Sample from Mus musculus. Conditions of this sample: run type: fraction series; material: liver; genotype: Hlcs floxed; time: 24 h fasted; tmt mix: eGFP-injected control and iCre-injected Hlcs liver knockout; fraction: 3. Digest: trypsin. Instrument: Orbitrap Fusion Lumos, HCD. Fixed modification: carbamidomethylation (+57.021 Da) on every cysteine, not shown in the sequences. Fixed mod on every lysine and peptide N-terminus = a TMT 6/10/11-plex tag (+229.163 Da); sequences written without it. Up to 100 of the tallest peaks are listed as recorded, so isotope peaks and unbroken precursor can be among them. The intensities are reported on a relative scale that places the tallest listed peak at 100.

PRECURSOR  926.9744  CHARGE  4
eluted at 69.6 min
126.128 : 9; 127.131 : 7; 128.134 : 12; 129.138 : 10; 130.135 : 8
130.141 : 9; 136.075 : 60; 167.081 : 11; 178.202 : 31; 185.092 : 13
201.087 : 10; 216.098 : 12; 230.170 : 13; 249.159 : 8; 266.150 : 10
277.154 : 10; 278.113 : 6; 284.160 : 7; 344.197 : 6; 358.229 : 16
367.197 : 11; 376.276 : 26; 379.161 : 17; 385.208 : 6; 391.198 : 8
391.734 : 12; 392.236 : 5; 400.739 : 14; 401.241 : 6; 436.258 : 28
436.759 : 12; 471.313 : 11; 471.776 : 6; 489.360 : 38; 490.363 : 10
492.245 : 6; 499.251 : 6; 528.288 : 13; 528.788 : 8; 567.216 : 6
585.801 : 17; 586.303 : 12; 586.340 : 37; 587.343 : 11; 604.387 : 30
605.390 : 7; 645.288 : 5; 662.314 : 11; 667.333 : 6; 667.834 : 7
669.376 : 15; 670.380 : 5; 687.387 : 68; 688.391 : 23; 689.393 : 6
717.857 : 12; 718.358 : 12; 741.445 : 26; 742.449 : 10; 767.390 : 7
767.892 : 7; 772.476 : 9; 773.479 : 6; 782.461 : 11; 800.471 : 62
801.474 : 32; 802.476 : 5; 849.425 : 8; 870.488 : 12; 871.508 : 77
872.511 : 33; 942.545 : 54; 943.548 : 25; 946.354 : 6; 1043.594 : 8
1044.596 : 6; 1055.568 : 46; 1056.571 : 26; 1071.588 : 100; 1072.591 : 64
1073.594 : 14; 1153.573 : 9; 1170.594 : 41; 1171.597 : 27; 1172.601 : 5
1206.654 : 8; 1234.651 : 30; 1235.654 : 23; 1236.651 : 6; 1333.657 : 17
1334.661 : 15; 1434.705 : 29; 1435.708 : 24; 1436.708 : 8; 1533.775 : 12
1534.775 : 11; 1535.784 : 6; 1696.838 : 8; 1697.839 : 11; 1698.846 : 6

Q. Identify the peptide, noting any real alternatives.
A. QIDTLAAEYPSVTNYLYVTYN[+0.9840]GQEHDIK
Estimated probability: 99%

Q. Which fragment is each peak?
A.
376.28	y1
489.36	y2
604.39	y3
741.45	y4
870.49	y5
1055.57	y7
528.29	y7²⁺
1170.59	y8
585.80	y8²⁺
1333.66	y9
667.33	y9²⁺
1434.71	y10
717.86	y10²⁺
1533.78	y11
767.39	y11²⁺
1696.84	y12
358.23	b1
471.31	b2
586.34	b3
687.39	b4
800.47	b5
871.51	b6
942.55	b7
1071.59	b8
1234.65	b9
1153.57	y8-NH3
669.38	b4-H2O
782.46	b5-H2O
772.48	a5
1043.59	a8
1206.65	a9
167.08	int. PS-H2O
185.09	int. PS
201.09	int. AE
216.10	int. TN
249.16	int. YL-CO
266.15	int. PSV-H2O
277.15	int. YL
278.11	int. NY
284.16	int. PSV
379.16	int. TNY
385.21	int. LAAE
391.20	int. NYL
492.25	int. TNYL
499.25	int. PSVTN
662.31	int. PSVTNY
136.08	Imm-Y
230.17	whole tag
126.13	reporter ion
127.13	reporter ion
128.13	reporter ion
129.14	reporter ion
130.14	reporter ion
130.14	reporter ion
490.36	y2 isotope
528.79	y7²⁺ isotope
586.30	y8²⁺ isotope
587.34	b3 isotope
605.39	y3 isotope
667.83	y9²⁺ isotope
670.38	b4-H2O isotope
688.39	b4 isotope
689.39	b4 2nd isotope
718.36	y10²⁺ isotope
742.45	y4 isotope
767.89	y11²⁺ isotope
773.48	a5 isotope
801.47	b5 isotope
802.48	b5 2nd isotope
872.51	b6 isotope
943.55	b7 isotope
1044.60	a8 isotope
1056.57	y7 isotope
1072.59	b8 isotope
1073.59	b8 2nd isotope
1171.60	y8 isotope
1172.60	y8 2nd isotope
1235.65	b9 isotope
1236.65	b9 2nd isotope
1334.66	y9 isotope
1435.71	y10 isotope
1436.71	y10 2nd isotope
1534.78	y11 isotope
1535.78	y11 2nd isotope
1697.84	y12 isotope
1698.85	y12 2nd isotope